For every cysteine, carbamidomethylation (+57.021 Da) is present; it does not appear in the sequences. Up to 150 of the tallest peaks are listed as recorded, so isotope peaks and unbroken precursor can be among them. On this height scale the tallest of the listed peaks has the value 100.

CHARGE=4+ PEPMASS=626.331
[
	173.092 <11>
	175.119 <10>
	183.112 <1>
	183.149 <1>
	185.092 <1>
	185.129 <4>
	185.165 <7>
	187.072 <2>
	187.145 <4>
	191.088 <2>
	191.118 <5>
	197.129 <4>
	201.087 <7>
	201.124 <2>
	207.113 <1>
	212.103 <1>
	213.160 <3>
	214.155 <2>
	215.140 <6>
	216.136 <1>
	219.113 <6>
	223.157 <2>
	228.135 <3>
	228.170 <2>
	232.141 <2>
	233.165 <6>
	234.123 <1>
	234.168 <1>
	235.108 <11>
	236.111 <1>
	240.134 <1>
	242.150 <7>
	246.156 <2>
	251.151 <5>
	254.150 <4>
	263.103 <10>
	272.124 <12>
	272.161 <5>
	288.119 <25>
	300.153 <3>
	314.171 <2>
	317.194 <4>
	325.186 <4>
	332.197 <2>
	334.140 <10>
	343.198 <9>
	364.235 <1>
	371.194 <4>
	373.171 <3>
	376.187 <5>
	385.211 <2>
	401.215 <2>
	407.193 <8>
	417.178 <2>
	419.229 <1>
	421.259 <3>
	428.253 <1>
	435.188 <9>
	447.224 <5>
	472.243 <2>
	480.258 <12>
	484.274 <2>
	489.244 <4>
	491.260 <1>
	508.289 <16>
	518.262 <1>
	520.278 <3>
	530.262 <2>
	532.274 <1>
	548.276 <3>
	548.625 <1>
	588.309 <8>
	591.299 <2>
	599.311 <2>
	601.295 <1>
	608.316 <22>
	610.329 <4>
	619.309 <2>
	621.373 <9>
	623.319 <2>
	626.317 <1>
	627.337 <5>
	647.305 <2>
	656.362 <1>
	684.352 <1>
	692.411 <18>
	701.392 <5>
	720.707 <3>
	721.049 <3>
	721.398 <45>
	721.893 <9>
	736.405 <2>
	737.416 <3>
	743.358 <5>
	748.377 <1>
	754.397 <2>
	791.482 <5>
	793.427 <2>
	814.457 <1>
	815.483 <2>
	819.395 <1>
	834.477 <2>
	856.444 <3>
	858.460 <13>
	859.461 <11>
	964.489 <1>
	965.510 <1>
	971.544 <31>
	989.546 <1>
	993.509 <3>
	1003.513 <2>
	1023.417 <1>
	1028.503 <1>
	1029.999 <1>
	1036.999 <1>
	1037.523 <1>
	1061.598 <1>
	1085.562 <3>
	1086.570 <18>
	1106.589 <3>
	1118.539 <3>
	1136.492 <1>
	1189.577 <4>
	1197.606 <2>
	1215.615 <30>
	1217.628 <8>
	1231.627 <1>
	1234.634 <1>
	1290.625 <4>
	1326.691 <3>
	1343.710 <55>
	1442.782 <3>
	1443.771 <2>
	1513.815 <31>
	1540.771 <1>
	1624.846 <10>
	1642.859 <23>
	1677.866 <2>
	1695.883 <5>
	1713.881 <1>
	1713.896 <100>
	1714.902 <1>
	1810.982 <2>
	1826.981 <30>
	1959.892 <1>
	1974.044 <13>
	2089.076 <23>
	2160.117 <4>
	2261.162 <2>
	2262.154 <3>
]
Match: AGITADFIAEAVKEDIHLQYAAR
ID confidence: confident, 99%
Not ruled out: -
PTMs: none | Calculated monoisotopic mass: 2501.2914 Da | Share of listed intensity explained: 74% | Protein match: Protein translocase subunit SecA (secA, A0ABY3Z7G9) | Position in protein: 737-759 | Taxon: Streptomyces rimosus | Precursor neutral mass: 2501.295 Da
Fragment matches: y15 = 1713.90 | y11 = 1343.71 | y6 = 721.40 | y13 = 1513.82 | y8 = 971.54 | y10 = 1215.62 | y16 = 1826.98 | internal TAD = 288.12 | y14 = 1642.86 | y18 = 2089.08 | y5 = 608.32 | y9 = 1086.57 | y17 = 1974.04 | y7 = 858.46 | internal AEA = 272.12 | y4 = 480.26 | y7 M+1 = 859.46 | internal TA = 173.09 | internal YA = 235.11 | internal ADF = 334.14 | y14-H2O = 1624.85 | y1 = 175.12 | internal DF = 263.10 | internal TADF = 435.19 | b4 = 343.20 | internal AE = 201.09 | b3 = 242.15 | internal IT = 215.14 | internal IH = 251.15 | y15-H2O = 1695.88 | internal GIT = 272.16 | internal DFI = 376.19 | internal ADFI = 447.22 | b4-H2O = 325.19 | y19 = 2160.12 | y3 = 317.19 | internal AEAV = 371.19 | internal GIT-H2O = 254.15 | internal IT-CO = 187.15 | internal IA = 185.13 | internal IT-H2O = 197.13 | y20 M+1 = 2262.15 | y11-NH3 = 1326.69 | y12 = 1442.78 | y19^3 = 720.71 | internal KED = 373.17 | internal IAE = 314.17 | internal VKED = 472.24 | a3 = 214.16 | internal FIA = 332.20 | internal AD = 187.07 | y2 = 246.16 | b19-NH3^2 = 1003.51 | internal IAEA = 385.21 | y20^3 = 754.40 | internal VK = 228.17 | y20 = 2261.16 | y10-H2O = 1197.61 | internal IH-CO = 223.16 | y10-H2O^2 = 599.31 | internal YA-CO = 207.11 | internal YA M+1 = 236.11 | internal IHL = 364.24 | y15 M+1 = 1714.90 | internal EAVK = 428.25

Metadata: organism=Streptomyces rimosus subsp. rimosus. The sample: material: cells. Enzymatic digestion was performed using trypsin. Instrument for these spectra: Q Exactive HF. Note that fragments of known charge are reported as if singly charged.